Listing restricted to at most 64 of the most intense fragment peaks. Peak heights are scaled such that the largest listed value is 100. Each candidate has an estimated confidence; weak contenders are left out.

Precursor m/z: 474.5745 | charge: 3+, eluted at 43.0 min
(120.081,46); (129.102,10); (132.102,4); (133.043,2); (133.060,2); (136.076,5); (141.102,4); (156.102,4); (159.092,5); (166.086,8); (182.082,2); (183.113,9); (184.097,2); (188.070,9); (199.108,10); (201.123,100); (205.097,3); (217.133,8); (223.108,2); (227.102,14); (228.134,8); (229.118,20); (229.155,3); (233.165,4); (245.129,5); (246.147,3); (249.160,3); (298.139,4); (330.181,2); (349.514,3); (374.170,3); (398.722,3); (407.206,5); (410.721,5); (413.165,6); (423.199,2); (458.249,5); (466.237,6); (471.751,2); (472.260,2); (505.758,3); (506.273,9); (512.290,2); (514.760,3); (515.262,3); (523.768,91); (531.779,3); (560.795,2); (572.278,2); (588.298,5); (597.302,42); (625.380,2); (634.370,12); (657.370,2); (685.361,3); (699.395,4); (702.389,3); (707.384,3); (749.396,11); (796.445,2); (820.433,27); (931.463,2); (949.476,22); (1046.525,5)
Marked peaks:
mz,ion
407.206,y3
506.273,y4
634.370,y5
749.396,y6
820.433,y7
410.721,y7 2+
949.476,y8
1046.525,y9
523.768,y9 2+
349.514,y9 3+
597.302,y10 2+
229.118,b2
245.129,y4-NH3 2+
931.463,y8-H2O
466.237,y8-H2O 2+
514.760,y9-H2O 2+
588.298,y10-H2O 2+
201.123,a2
199.108,int(PE-CO)
227.102,int(PE)
298.139,int(PEA)
374.170,int(FPE)
413.165,int(PEAD)
120.081,immonium F
515.262,y9-H2O 2+ iso1
Sequences that fit:
- DLFPEADKVRTM (99%)
PTMs: none
Intensity explained: 76%
Bonds covered: 8 of 11
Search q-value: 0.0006

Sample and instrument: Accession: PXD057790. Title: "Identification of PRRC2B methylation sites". The sample was obtained from Homo sapiens. The study asks whether arginines in the RG-rich regions of the human RNA-binding protein PRRC2B are methylated. HA-tagged PRRC2B was immunoprecipitated from transfected HEK 293T cells, digested with chymotrypsin and analysed by LC-MS/MS to map methylated arginines. Sample conditions: strain: HEK 293T; extract: chymotrypsin digest. The peptides come from proteins digested with chymotrypsin. Mass spectrometer Q Exactive, fragmentation HCD.